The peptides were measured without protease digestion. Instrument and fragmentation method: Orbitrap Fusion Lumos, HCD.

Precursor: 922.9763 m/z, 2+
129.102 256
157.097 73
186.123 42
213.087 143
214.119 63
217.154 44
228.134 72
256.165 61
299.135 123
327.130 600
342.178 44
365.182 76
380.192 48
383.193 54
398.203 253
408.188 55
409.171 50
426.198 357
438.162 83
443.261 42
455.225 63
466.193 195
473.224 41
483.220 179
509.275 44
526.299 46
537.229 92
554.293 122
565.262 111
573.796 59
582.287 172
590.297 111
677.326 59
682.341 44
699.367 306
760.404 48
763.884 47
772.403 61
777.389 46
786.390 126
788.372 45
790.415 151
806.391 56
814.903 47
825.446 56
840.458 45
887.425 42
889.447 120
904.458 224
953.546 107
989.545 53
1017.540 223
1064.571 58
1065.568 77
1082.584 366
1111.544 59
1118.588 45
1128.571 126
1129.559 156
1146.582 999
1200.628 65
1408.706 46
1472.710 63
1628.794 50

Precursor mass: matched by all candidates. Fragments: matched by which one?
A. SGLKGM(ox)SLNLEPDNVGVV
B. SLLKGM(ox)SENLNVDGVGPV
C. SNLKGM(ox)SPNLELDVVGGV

A fits best.

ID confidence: 0.99
Assignments: {"y(2)": 217.154, "y(7)": 699.367, "b(5)": 443.261, "b(6)": 590.297, "b(7)": 677.326, "b(8)": 790.415, "b(9)": 904.458, "b(10)": 1017.540, "b(10)++": 509.275, "b(11)": 1146.582, "b(11)++": 573.796, "b(14)": 1472.710, "b(15)++": 786.390, "b(16)": 1628.794, "b(16)++": 814.903, "y(3)-H2O": 256.165, "y(7)-NH3": 682.341, "b(6)-CH4SO": 526.299, "b(8)-H2O": 772.403, "b(9)-CH4SO": 840.458, "b(9)-NH3": 887.425, "b(10)-CH4SO": 953.546, "b(11)-CH4SO": 1082.584, "b(11)-H2O": 1128.571, "b(11)-NH3": 1129.559, "b(14)-CH4SO": 1408.706, "b(15)-H2O++": 777.389, "b(16)-NH3++": 806.391, "a(10)": 989.545, "a(11)": 1118.588, "internal PDN": 327.130, "internal PDNV": 426.198, "internal PDNVG": 483.220, "internal PDNVGV": 582.287}